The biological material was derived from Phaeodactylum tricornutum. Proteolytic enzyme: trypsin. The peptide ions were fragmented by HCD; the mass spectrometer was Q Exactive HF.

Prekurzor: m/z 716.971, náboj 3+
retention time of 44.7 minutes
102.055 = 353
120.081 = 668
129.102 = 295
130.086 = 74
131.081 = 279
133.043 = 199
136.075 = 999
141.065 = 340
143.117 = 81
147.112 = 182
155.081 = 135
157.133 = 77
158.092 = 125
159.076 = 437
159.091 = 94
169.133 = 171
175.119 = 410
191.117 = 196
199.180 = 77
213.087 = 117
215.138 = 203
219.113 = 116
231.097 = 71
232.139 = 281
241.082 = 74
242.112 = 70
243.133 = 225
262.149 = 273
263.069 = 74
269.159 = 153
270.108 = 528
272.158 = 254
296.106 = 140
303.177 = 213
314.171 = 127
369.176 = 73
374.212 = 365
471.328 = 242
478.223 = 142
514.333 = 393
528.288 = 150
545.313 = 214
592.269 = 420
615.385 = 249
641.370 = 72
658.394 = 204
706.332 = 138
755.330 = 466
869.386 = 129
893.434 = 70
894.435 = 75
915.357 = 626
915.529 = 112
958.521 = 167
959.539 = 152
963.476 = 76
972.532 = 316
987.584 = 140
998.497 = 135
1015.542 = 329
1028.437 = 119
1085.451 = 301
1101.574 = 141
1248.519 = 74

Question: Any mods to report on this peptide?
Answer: Yes. Present: carbamidomethylation on C14.

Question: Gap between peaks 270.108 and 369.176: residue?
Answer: The separation is 99.068, consistent with valine (V) at residue mass 99.068.

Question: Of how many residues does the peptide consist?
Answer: It has 20 residues.

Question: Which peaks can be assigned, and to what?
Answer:
175.119 y(1)
262.149 y(2)
478.223 y(4)
592.269 y(5)
755.330 y(6)
915.357 y(7)
1028.437 y(8)
1085.451 y(9)
1248.519 y(10)
270.108 b(3)
369.176 b(4)
158.092 y(1)-NH3
231.097 y(4)-NH3++
242.112 a(3)
102.055 Imm-E
133.043 Imm-C(cam)
136.075 Imm-Y

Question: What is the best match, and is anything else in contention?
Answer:
* DGPVDAGTSTYGIC(+57.02)YNSESR: 0.90

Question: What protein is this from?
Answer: Iron starvation induced protein (ISIP2B, B7G9B1), residues 157 to 176.